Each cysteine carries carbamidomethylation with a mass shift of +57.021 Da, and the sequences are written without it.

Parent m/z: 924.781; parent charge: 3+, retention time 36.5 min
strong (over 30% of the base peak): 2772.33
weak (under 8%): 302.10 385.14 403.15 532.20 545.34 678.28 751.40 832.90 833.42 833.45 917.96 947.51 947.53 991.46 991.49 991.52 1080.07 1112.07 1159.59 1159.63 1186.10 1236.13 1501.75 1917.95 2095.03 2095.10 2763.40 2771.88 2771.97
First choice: DGETFQLM[+15.9949]GLYGREPDLSSDIKER
Confidence: 0.90
Modified residues: oxidation on M8 | Elemental formula: C118H186N32O43S | Monoisotopic mass: 2771.3072 Da | Bond coverage: 11 of 23 | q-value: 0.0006 | Neutral mass: 2771.321 Da | Order not shown by the fragments: D1-E3, G9-L10, G12-E14, P15-D16, L17-D20, I21-R24
Annotation: 302.10 is b3, 385.14 is b4-H2O, 403.15 is b4, 532.20 is b5-H2O, 545.34 is y4, 678.28 is b6, 832.90 is y14++, 917.96 is y16++, 947.51 is y8, 991.49 is y17++, 1112.07 is y19++, 1159.59 is y10, 1236.13 is y21++, 1501.75 is y13, 1917.95 is y17-CH4SO, 2095.03 is y18

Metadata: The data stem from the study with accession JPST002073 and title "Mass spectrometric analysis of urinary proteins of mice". Biological source: Mus musculus. Proteolysis: trypsin. MS/MS acquired on TripleTOF 5600.